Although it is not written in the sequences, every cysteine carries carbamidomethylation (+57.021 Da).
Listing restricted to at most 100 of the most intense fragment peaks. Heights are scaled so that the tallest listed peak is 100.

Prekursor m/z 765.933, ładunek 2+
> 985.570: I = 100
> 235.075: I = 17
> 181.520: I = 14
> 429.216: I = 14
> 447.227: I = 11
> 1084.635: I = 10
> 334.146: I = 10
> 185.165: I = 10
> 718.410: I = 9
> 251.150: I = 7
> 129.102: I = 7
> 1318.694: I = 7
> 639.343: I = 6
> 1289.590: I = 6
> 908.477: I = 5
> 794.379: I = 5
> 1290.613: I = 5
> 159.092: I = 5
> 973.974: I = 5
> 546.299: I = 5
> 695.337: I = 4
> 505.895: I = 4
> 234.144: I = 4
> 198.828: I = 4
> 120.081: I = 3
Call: VISM[Oxidation]VPGIGSNLISK
Probability correct: 90%
Mods: oxidation on M4; Chemical formula: C67H119N17O21S; Share of listed intensity explained: 70%; Backbone bonds with an ion: 5 of 14; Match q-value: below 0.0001; Protein's organism: Toxoplasma gondii; Order not fixed by the main ion series: V1-I2, S3-M4, P6-I8, G9-I13, S14-K15
Peak labels: y1-H2O = 129.102 | a2 = 185.165 | y2 = 234.144 | int(SM[Oxidation]) = 235.075 | b4-H2O = 429.216 | b4 = 447.227 | b5 = 546.299 | y7 = 718.410 | y10 = 985.570 | y11 = 1084.635 | y13 = 1318.694

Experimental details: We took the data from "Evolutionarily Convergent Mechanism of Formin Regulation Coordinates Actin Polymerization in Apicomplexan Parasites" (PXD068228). Biological source: Toxoplasma gondii ME49. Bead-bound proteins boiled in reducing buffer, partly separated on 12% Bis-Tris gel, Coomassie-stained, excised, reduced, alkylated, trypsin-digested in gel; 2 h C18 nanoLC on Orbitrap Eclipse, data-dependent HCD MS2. The sample: strain: ME49; extract: in-gel tryptic digest. Proteolytic enzyme: trypsin. Instrument = Orbitrap Eclipse.